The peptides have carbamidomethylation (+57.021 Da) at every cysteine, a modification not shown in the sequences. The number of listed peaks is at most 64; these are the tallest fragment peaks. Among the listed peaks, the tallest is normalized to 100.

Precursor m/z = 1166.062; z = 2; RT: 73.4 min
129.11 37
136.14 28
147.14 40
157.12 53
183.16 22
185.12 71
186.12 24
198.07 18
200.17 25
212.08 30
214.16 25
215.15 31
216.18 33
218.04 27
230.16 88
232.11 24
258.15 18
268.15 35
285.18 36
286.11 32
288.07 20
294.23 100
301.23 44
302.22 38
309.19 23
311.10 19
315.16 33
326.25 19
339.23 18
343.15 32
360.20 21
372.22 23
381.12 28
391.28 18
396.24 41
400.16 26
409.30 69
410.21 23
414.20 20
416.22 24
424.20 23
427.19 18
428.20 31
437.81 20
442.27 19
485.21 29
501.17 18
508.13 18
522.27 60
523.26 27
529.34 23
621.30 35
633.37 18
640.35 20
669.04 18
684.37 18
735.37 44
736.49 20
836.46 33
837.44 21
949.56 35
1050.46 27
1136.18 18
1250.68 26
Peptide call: ALTQACGYSEAETLTNVLDFK (very strong)
PTMs: only the fixed ones
Molecular formula: C101H159N25O36S
Calculated mass: 2330.1100 Da
Matched intensity: 48%
Bond coverage: 13 of 20
Taxon: Homo sapiens
Stretches of unproven order: A1-L2, T3-Q4, C6-E10, A11-E12
Assigned peaks: 129.11 is y1-18 | 136.14 is Y immonium | 147.14 is y1 | 157.12 is a2 | 185.12 is b2 | 258.15 is a3 | 268.15 is b3-18 | 294.23 is y2 | 391.28 is y3-18 | 396.24 is b4-18 | 409.30 is y3 | 410.21 is y3 isotope | 414.20 is b4 | 485.21 is b5 | 522.27 is y4 | 523.26 is y4 isotope | 621.30 is y5 | 684.37 is b7-18 | 735.37 is y6 | 736.49 is y6 isotope | 836.46 is y7 | 837.44 is y7 isotope | 949.56 is y8 | 1050.46 is y9 | 1250.68 is y11

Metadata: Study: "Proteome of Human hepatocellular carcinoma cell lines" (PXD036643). The sample was sourced from Homo sapiens. Recorded for this sample: run type: fraction series; strain: HCCLM3; material: cultured cells; health: hepatocellular carcinoma; medium: DMEM with 10% fetal bovine serum; extract: whole-cell lysate tryptic peptides, high-pH reversed-phase fractionated; fraction: 5. The enzyme used for digestion was trypsin. The fragmentation method was HCD, and the measurements were made on Q Exactive HF. Fragment masses are of low resolution, good to about 0.5 m/z.